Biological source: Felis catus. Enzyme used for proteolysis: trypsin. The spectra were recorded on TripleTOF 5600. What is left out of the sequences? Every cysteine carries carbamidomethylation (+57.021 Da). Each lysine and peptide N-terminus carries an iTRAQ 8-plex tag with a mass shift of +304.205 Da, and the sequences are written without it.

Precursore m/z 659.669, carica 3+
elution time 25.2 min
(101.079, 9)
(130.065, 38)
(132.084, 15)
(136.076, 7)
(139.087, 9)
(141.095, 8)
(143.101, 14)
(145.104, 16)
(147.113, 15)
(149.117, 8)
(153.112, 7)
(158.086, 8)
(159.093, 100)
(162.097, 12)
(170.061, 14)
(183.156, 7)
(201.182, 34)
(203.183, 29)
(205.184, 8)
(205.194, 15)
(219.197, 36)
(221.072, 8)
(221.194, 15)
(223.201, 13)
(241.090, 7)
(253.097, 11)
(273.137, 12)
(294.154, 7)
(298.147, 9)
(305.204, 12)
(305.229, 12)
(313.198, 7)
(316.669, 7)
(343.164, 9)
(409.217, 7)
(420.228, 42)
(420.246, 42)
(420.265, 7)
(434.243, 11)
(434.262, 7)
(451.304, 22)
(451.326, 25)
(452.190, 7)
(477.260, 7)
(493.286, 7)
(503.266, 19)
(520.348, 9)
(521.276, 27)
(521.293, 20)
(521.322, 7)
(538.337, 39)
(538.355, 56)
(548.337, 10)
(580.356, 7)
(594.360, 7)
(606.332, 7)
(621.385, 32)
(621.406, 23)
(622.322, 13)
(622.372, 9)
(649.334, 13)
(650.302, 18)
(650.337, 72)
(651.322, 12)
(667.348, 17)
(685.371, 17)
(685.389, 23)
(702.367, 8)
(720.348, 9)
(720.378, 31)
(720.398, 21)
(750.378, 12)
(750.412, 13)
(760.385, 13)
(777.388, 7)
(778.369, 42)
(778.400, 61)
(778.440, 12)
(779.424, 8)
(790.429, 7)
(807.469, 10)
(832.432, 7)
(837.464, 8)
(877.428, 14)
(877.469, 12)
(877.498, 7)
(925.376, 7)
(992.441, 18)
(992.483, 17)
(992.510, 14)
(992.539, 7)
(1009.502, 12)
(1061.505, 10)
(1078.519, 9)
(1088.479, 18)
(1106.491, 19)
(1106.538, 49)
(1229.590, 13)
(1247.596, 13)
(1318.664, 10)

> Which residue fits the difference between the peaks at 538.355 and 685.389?
A gap of 147.034 fits methionine (M) with oxidation, residue mass 147.035.

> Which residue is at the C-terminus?
K (lysine).

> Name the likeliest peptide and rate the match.
1. DTEQVDNWM[Oxidation]SK, confident

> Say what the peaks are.
W immonium 159.093; int(QVD) 343.164; b1 420.246; y1 451.326; y2-H2O 520.348; b2 521.293; y2-NH3 521.322; y2 538.355; b3 650.337; y3 685.389; y9-NH3 2+ 720.348; b4-H2O 760.385; b4 778.400; b5 877.469; b6 992.483; b7 1106.538

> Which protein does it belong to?
Spectrin alpha, non-erythrocytic 1 (SPTAN1, A0ABI8AFI9), residues 475 to 485.

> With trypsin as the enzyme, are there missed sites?
Count: 0.